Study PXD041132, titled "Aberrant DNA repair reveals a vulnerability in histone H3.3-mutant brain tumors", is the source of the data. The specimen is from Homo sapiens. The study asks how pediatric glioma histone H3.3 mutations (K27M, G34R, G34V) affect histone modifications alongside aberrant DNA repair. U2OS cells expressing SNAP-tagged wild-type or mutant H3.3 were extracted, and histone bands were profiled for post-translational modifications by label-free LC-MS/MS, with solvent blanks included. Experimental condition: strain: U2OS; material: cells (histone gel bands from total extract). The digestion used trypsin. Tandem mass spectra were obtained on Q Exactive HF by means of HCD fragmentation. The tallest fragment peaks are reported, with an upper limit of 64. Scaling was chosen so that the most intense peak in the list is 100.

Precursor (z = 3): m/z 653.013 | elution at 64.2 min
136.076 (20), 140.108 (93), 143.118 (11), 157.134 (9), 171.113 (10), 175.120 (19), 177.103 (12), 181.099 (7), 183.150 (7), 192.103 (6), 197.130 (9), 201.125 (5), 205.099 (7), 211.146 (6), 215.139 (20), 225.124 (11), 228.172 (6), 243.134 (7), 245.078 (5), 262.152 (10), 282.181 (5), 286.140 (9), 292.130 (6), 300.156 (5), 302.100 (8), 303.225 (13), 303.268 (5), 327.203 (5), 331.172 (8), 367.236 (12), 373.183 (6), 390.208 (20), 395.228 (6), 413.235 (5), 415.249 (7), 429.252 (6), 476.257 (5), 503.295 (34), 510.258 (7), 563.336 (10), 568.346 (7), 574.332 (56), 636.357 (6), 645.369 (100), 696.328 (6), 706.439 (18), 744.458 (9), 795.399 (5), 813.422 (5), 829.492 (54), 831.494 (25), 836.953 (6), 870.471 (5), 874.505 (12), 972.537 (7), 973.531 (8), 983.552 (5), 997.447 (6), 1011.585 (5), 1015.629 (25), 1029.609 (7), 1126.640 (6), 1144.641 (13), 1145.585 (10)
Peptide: ELGLDEGVDSLK(+56.03)AAIQSR
Confidence: fairly confident
Formula: C83H141N23O31
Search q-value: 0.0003
Protein's organism: Homo sapiens
Precursor neutral mass: 1956.017 Da
Residues whose order the peaks leave open: E1-L2, L4-V8, S10-L11
Fragment assignments: 143.118 -> int(LG-CO), 171.113 -> int(LG), 175.120 -> y1, 201.125 -> int(SL), 215.139 -> a2, 225.124 -> b2-H2O, 243.134 -> b2, 245.078 -> int(DE), 262.152 -> y2, 286.140 -> int(GLD), 300.156 -> b3, 302.100 -> int(DEG), 327.203 -> int(K(+56.03)AA), 373.183 -> y3-NH3, 390.208 -> y3, 395.228 -> b4-H2O, 415.249 -> y7++, 503.295 -> y4, 510.258 -> b5-H2O, 574.332 -> y5, 645.369 -> y6, 696.328 -> b7-H2O, 829.492 -> y7, 997.447 -> b10-H2O, 1029.609 -> y9, 1144.641 -> y10